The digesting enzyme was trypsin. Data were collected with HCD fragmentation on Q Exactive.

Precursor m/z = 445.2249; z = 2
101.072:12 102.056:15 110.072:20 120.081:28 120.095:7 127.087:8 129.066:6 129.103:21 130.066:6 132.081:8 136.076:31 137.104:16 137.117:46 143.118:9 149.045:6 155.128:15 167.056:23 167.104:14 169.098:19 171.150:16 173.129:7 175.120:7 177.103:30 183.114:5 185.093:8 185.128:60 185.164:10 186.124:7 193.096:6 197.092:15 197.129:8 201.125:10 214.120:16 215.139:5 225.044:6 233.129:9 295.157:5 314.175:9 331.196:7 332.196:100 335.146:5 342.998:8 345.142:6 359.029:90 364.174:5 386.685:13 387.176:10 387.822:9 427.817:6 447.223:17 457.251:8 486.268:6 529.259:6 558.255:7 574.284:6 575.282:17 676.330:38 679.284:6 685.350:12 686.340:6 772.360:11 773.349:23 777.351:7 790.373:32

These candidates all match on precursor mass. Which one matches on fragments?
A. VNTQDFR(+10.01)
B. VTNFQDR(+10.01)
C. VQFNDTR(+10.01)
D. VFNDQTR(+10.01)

A fits best. Looking at matched b and y ions, we get 8 for A, 4 for B, 2 for C and 3 for D.

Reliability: almost certain
Marked peaks: y1 (185.13); y2 (332.20); y3 (447.22); y4 (575.28); y5 (676.33); y6 (790.37); b2 (214.12); b5 (558.26); y6-H2O (772.36); y6-NH3 (773.35); y6-H2O++ (386.69); y6-NH3++ (387.18); b2-NH3 (197.09); a2 (186.12); int(TQD) (345.14); immonium Q (101.07); immonium F (120.08)